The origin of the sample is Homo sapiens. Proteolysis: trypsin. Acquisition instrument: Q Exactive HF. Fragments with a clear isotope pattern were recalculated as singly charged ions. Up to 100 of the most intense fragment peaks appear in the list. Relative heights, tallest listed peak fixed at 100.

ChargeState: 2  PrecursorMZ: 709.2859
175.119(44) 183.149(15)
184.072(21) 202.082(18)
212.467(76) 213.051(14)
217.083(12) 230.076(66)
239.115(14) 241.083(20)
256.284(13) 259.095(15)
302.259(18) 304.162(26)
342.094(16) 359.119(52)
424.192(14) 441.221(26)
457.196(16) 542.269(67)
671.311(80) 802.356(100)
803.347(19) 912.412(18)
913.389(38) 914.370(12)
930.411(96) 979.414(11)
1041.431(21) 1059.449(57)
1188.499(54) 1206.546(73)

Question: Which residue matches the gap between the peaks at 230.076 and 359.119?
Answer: The interval measures 129.043 and matches glutamate (E), residue mass 129.043.

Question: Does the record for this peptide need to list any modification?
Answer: No, nothing to report.

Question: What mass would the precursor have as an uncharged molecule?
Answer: First m/z − 1.00728, then × 2: 1416.557 Da.

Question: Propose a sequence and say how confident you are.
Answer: NDEEQMETHER, 99%

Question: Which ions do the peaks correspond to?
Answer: 802.356 (y6) | 930.411 (y7) | 671.311 (y5) | 542.269 (y4) | 230.076 (b2) | 1059.449 (y8) | 1188.499 (y9) | 359.119 (b3) | 175.119 (y1) | 913.389 (y7-17) | 441.221 (y3) | 304.162 (y2) | 241.083 (int EE-18) | 202.082 (a2) | 342.094 (b3-17) | 457.196 (y7-17(2+)) | 259.095 (int EE) | 239.115 (int TH) | 213.051 (b2-17) | 424.192 (y3-17)

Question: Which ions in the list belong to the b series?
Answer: b2 and b3.

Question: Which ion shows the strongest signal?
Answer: Ion y6 is the peak at m/z 802.356: the last 6 residues (METHER), charge 1+.

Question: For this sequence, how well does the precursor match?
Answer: The deviation from the calculated m/z of 709.2861 is -0.2 ppm.